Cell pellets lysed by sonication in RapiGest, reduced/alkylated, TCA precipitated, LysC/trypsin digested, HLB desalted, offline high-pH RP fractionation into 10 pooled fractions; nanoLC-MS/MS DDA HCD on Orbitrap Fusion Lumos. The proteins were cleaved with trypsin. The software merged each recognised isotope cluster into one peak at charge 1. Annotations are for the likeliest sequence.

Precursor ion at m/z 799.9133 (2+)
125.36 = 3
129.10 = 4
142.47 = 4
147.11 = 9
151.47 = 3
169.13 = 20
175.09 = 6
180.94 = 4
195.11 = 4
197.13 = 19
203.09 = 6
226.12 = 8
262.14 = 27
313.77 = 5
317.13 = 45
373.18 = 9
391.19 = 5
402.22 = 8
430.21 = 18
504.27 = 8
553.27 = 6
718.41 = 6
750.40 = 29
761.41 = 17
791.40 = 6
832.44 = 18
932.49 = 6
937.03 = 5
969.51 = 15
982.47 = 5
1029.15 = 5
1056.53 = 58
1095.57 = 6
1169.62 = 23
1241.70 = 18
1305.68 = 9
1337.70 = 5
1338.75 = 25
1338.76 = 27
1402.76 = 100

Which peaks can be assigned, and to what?
147.11 [y1 +K], 262.14 [y2 +D], 391.19 [y3 +E], 504.27 [y4 +L], 761.41 [y7 +SGI], 832.44 [y8 +A], 969.51 [y9 +H], 1056.53 [y10 +S], 1169.62 [y11 +L], 203.09 [b2 +MA], 317.13 [b3 +N], 430.21 [b4 +L], 982.47 [b10], 1095.57 [b11 +I], 1337.70 [b13 +LE], 129.10 [y1-H2O], 373.18 [y3-H2O], 175.09 [a2], 402.22 [a4], 791.40 [p-NH3(2+)]

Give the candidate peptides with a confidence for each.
{"MANLLSHASGILEDK": "99%"}

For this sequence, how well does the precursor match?
The deviation from the calculated m/z of 799.9140 is -0.8 ppm.